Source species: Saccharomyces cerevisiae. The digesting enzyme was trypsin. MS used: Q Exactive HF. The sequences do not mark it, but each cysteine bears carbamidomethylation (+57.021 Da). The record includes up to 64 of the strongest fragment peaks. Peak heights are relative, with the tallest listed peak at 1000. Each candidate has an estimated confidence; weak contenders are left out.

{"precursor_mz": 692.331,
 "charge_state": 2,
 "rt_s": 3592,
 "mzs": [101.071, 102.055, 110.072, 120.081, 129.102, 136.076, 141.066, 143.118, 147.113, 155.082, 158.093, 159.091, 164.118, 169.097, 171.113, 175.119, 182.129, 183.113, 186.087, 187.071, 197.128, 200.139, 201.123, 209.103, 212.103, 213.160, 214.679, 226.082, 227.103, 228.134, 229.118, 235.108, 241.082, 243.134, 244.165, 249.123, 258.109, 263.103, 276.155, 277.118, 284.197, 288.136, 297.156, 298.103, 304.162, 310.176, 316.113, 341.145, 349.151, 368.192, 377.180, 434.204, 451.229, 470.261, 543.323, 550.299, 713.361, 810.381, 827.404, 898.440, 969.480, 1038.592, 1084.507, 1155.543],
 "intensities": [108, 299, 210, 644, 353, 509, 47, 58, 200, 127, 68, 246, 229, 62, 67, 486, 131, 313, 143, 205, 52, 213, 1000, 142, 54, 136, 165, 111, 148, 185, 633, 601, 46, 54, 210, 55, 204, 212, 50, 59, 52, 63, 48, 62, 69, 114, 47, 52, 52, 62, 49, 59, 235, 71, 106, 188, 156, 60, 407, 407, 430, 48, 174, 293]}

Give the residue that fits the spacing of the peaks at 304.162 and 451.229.
The two peaks differ by 147.067; this matches phenylalanine (F), residue mass 147.068.

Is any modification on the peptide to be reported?
No modification to report.

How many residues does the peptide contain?
The peptide is 12 residues long.

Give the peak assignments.
102.055,immonium E
120.081,immonium F
136.076,immonium Y
158.093,y1-NH3+
175.119,y1+
186.087,int(AN)
187.071,int(AD)
201.123,a2+
229.118,b2+
249.123,int(FE-CO)
258.109,int(ADA)
277.118,int(FE)
298.103,int(EAD-H2O)
304.162,y2+
316.113,int(EAD)
349.151,int(ANY)
377.180,int(NYV)
434.204,y3-NH3+
451.229,y3+
550.299,y4+
713.361,y5+
810.381,y6-NH3+
827.404,y6+
898.440,y7+
969.480,y8+
1084.507,y9+
1155.543,y10+

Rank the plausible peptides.
VEADAANYVFER (confidence 99%)

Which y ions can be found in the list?
y1, y2, y3, y4, y5, y6, y7, y8, y9 and y10.

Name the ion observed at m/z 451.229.
That's y3+ at m/z 451.229, in other words the last 3 residues (FER), charge 1+.

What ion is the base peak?
You are looking at a2+ at m/z 201.123, which corresponds to the first 2 residues (VE), charge 1+, minus CO.